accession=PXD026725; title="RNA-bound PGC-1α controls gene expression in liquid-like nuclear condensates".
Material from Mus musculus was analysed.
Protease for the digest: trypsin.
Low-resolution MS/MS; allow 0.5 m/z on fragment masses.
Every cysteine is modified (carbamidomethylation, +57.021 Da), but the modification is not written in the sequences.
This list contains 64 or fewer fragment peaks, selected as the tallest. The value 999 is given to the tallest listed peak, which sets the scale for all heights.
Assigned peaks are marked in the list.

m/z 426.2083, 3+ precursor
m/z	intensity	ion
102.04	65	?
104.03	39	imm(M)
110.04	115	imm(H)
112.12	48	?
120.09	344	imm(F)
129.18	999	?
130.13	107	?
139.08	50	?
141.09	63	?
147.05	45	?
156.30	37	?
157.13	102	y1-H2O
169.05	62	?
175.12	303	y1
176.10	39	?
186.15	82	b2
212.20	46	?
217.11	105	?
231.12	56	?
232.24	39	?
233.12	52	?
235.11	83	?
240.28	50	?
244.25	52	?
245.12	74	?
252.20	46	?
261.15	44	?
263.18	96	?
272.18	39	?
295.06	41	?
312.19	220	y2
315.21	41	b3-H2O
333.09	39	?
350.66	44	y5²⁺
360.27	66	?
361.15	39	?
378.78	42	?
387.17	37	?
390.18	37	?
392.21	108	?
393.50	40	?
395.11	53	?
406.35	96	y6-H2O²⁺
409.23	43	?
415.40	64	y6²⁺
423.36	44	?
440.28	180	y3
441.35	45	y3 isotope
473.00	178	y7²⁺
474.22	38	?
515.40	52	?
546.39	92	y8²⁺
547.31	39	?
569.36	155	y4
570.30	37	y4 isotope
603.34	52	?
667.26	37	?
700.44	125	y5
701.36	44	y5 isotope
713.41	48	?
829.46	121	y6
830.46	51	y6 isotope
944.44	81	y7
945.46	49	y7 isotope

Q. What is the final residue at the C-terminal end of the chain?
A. Arginine, i.e. R.

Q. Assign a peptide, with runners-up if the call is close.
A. GKFDEMEKHR (confidence 99%)

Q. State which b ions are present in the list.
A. b2.